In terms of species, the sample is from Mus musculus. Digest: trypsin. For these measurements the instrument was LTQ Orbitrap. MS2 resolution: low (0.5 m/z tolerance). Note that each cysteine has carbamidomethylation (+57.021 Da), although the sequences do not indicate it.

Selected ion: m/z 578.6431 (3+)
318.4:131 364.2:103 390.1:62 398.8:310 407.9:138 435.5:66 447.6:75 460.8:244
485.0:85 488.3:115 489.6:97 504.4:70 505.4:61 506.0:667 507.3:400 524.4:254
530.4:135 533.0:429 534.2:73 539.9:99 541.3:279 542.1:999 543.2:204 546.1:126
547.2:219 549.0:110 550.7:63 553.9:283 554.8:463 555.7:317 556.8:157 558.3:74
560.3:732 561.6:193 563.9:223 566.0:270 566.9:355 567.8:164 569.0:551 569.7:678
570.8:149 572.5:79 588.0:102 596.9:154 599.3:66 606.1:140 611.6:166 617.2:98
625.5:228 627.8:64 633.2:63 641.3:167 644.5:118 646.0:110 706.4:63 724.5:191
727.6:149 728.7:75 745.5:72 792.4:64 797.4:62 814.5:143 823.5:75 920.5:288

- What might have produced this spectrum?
  R[+6.0201]ELHGQSPVVTPCNK[+6.0201]
Confidence: high

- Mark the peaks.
  m/z 407.9: b7^2
m/z 460.8: y8^2
m/z 504.4: y9^2
m/z 506.0: b9^2
m/z 524.4: y4
m/z 596.9: y11^2 or b11-H2O^2
m/z 599.3: b5
m/z 606.1: b11^2
m/z 625.5: y5
m/z 706.4: y6-H2O
m/z 724.5: y6
m/z 727.6: b6
m/z 728.7: b6+i
m/z 814.5: b7
m/z 823.5: y7
m/z 920.5: y8

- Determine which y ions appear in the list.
  y4, y5, y6, y7, y8 and y9.

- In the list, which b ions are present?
  b5, b6, b7, b9 and b11.

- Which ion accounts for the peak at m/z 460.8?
  The signal at m/z 460.8 is annotated y8^2: the last 8 residues (PVVTPCNK), charge 2+.

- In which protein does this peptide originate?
  Cleavage and polyadenylation specificity factor subunit 6 (Cpsf6, Q6NVF9), residues 147 to 161.